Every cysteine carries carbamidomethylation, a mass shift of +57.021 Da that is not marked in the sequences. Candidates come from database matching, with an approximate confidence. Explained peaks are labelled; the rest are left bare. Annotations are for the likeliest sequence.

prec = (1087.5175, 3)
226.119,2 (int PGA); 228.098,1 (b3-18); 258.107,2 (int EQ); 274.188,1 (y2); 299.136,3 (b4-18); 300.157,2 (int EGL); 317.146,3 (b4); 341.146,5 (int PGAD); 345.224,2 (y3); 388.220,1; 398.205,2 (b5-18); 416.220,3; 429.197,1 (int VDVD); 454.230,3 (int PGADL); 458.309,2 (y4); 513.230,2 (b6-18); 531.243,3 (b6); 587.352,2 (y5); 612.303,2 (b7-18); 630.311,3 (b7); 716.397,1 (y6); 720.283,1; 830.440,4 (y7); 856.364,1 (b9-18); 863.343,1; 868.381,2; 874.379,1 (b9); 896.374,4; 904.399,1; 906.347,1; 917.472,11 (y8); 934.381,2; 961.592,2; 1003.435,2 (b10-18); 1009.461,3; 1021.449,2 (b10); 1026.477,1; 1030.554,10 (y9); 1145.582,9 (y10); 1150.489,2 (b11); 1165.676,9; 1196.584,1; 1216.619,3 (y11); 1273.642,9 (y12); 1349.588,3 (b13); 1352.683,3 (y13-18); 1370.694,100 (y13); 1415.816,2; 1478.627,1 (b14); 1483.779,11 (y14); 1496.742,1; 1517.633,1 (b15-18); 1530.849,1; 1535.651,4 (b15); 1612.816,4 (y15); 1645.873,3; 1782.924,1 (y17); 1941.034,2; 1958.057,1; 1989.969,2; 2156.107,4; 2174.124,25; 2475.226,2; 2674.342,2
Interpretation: SASAVDVDEFEQAEGLELPGADLSNEELAVR 99%
Formula: C138H218N36O55 | Calculated mass: 3259.5368 Da | Backbone bonds with an ion: 23 of 30 | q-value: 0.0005 | Protein: dUTPase (SRIMR7_09910, A0ABY3YWW2) | Residues: 31-61 | Neutral mass: 3259.531 Da | Order not shown by the fragments: S1-A4, V5-D6, D8-E9, Q12-A13, V30-R31

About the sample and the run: The sample was prepared from Streptomyces rimosus subsp. rimosus. The peptides result from digestion with trypsin. Instrument of acquisition: Q Exactive HF. Fragments with a clear isotope pattern were recalculated as singly charged ions.